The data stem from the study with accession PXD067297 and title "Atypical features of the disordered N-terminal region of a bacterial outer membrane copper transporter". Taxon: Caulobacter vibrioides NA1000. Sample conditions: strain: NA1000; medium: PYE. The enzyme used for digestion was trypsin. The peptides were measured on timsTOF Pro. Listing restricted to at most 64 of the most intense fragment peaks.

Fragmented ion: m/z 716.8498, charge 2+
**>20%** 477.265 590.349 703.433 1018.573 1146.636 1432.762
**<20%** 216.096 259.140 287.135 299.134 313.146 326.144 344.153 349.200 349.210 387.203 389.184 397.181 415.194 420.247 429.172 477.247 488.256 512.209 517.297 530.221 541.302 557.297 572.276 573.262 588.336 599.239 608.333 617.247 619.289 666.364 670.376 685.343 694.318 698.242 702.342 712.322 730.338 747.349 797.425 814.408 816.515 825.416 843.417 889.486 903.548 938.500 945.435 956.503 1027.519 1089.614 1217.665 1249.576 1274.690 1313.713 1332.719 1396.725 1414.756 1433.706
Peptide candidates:
* ALGM[Oxidation]VMQLPEGDR 90%
Molecular formula: C59H101N17O20S2
Error: +0.0 ppm
Cleavages seen: 5 of 12
Species: Caulobacter vibrioides
Stretches of unproven order: A1-M4, P9-R13
Annotation: b4 389.184 | b5 488.256 | y5 573.262 | b6 619.289 | b7-NH3 730.338 | b7 747.349 | y7 814.408 | b8-NH3 843.417 | y8 945.435